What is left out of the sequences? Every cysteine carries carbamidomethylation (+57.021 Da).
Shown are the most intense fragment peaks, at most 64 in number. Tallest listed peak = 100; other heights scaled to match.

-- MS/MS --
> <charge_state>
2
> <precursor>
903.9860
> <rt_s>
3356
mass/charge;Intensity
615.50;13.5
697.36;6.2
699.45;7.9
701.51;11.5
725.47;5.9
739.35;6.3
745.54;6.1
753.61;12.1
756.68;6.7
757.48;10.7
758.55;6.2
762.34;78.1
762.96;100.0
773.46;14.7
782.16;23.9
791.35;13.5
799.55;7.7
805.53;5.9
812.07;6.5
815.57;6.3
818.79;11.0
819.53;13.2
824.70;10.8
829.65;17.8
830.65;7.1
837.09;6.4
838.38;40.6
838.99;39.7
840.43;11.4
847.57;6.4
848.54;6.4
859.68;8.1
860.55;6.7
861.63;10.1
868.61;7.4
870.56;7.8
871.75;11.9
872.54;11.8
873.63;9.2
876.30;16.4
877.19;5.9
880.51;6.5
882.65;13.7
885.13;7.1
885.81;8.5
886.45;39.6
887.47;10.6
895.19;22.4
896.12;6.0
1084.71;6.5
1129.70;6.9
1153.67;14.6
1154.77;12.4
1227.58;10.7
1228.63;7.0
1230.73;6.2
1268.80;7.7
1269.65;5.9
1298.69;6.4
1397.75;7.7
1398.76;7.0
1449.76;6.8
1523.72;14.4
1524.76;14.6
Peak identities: 753.61 -> y13-H2O^2+ | 762.34 -> y13^2+ | 773.46 -> b8-NH3 | 818.79 -> y14^2+ | 838.38 -> b15^2+ | 880.51 -> y7 | 895.19 -> parent-H2O^2+ | 1153.67 -> b11 | 1154.77 -> b11 isotope | 1227.58 -> y10 | 1228.63 -> y10 isotope | 1268.80 -> b12 | 1269.65 -> b12 isotope | 1298.69 -> y11 | 1397.75 -> b13 | 1398.76 -> b13 isotope | 1523.72 -> y13 | 1524.76 -> y13 isotope
Potential peptides:
* GIIPQAPLHLLDEDYL [0.99]
Modifications: none; Monoisotopic mass: 1805.9564 Da; Precursor mass error: +0.6 ppm; Share of listed intensity explained: 34%; Backbone bonds with an ion: 9 of 15; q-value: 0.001; Neutral mass: 1805.957 Da; Specificity: one end was not made by the enzyme; Stretches of unproven order: G1-I2, P4-Q5, P7-H9, D14-Y15

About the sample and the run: Sample details: run type: standard; material: synthetic tryptic peptide pool. Spectra were acquired by CID fragmentation; the instrument was Orbitrap Fusion ETD. Fragment tolerance: 0.5 m/z. Material: synthetic peptides.